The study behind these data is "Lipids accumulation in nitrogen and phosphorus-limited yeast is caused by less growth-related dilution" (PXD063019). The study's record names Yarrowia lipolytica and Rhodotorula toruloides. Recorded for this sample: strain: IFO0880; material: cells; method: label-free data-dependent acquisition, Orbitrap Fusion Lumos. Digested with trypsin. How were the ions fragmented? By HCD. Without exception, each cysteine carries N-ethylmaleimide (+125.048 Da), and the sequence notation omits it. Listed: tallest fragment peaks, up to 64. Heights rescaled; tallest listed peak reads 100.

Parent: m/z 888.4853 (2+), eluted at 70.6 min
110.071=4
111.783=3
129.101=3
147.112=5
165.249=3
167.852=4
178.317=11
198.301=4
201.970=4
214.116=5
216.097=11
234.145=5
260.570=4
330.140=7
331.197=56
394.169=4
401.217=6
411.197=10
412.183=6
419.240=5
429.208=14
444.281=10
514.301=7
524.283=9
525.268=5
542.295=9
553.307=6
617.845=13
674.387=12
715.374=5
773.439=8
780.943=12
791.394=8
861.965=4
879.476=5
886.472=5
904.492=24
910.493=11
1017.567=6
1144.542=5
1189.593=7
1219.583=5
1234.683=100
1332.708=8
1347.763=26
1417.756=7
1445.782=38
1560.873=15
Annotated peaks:
  147.112 y1
  234.145 y2
  331.197 y3
  444.281 y4
  773.439 y7
  910.493 y8
  1234.683 y11
  617.845 y11^2+
  1347.763 y12
  674.387 y12^2+
  1560.873 y15
  780.943 y15^2+
  216.097 b2
  330.140 b4
  429.208 b5
  542.295 b6
  1219.583 b12
  1332.708 b13
  1445.782 b14
  129.101 y1-H2O
  411.197 b5-H2O
  412.183 b5-NH3
  524.283 b6-H2O
  525.268 b6-NH3
  514.301 a6
  879.476 precursor-H2O^2+
  214.116 int. GGV
  110.071 H immonium
Best hit: SQGGVLPNIHSELLPSK (99%)
PTMs: none; Formula: C78H130N22O25; Monoisotopic mass: 1774.9577 Da; Matched intensity: 77%; Bonds covered: 11 of 16; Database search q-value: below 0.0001; Measured neutral mass: 1774.956 Da; Residues whose order the peaks leave open: S1-Q2, P7-I9, S11-E12